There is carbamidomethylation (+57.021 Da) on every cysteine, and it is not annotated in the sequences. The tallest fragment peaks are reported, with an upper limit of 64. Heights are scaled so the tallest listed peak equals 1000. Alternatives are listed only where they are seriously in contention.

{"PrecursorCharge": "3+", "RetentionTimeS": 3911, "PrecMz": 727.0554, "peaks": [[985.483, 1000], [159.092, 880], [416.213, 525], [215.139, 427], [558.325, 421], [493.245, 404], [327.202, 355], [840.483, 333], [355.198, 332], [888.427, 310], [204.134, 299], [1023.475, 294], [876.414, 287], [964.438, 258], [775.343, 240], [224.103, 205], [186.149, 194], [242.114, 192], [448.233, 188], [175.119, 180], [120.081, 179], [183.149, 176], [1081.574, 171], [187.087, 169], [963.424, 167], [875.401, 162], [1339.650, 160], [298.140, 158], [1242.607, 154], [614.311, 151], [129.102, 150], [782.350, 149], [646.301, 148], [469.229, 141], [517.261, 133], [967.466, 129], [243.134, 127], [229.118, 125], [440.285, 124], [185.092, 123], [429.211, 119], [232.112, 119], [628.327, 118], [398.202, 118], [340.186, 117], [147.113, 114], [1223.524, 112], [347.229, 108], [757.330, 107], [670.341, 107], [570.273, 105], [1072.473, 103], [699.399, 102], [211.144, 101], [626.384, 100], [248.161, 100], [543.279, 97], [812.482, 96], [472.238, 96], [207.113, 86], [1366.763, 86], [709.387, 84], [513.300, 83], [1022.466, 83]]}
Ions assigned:
129.102 y1-H2O
147.113 y1
183.149 int LP-CO
185.092 int PS
204.134 y2
211.144 int LP
215.139 int LE-CO
224.103 int PSG-H2O
242.114 int PSG
243.134 int LE
340.186 int PLE
355.198 b7-H2O²⁺
398.202 y4-H2O
416.213 y4
469.229 int PLEE
472.238 b4
493.245 y9²⁺
517.261 y5
543.279 b5
570.273 int PLEET
614.311 b6
646.301 y6
670.341 y13²⁺
709.387 b7-H2O
757.330 y7-H2O
775.343 y7
812.482 a8
840.483 b8
888.427 y8
967.466 y9-H2O
985.483 y9
1081.574 b11
1242.607 y12
Call: VDKEAALLPSGLPLEETPDGK (prob. 0.99)
Molecular formula: C96H159N23O34
Calculated mass: 2178.1420 Da
Error: +1.1 ppm
Explained intensity: 55%
Cleavages seen: 14 of 20
Organism: Homo sapiens
Measured neutral mass: 2178.144 Da
Order not shown by the fragments: V1-E4, S10-G11, P18-D19

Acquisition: Biological source: Homo sapiens. Sample conditions: clinical group: histologically normal; time: adult; material: retina; extract: basic reversed-phase peptide fractionation; method: basic reversed-phase fractionation, LTQ Orbitrap Elite; fraction: 06. For digestion, trypsin was used. Fragmentation = HCD.